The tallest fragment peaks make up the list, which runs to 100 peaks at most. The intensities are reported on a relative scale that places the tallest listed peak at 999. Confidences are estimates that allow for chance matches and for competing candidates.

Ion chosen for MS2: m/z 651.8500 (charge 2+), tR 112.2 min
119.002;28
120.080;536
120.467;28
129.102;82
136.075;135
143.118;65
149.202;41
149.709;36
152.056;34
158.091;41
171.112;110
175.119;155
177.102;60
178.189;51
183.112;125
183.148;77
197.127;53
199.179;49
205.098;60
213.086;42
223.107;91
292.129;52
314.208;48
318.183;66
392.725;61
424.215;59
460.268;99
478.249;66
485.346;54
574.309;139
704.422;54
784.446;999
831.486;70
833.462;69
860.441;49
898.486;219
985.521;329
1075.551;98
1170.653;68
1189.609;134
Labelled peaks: 175.119 -> y1, 460.268 -> y3, 574.309 -> y4, 784.446 -> y6, 392.725 -> y6 2+, 898.486 -> y7, 985.521 -> y8, 1189.609 -> y10, 171.112 -> b2, 318.183 -> b3, 158.091 -> y1-NH3, 143.118 -> a2, 177.102 -> int(GF-CO), 205.098 -> int(GF), 292.129 -> int(GFS), 120.080 -> immonium F
Ranking:
  LGFSNPINWVR, 99%
Elemental formula: C61H91N17O15 | Calculated mass: 1301.6881 Da | Observed mass: 1301.685 Da | Order not fixed by the main ion series: P6-I7, W9-V10

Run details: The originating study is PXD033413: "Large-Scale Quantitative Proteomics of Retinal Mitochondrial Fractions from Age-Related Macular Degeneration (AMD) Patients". Sample species: Homo sapiens. Sample details: material: retinal pigment epithelium, organelle-enriched fraction; clinical group: early AMD (Minnesota Grading System stage 2). Peptides were produced with trypsin as the protease. Measured on Orbitrap Fusion Lumos.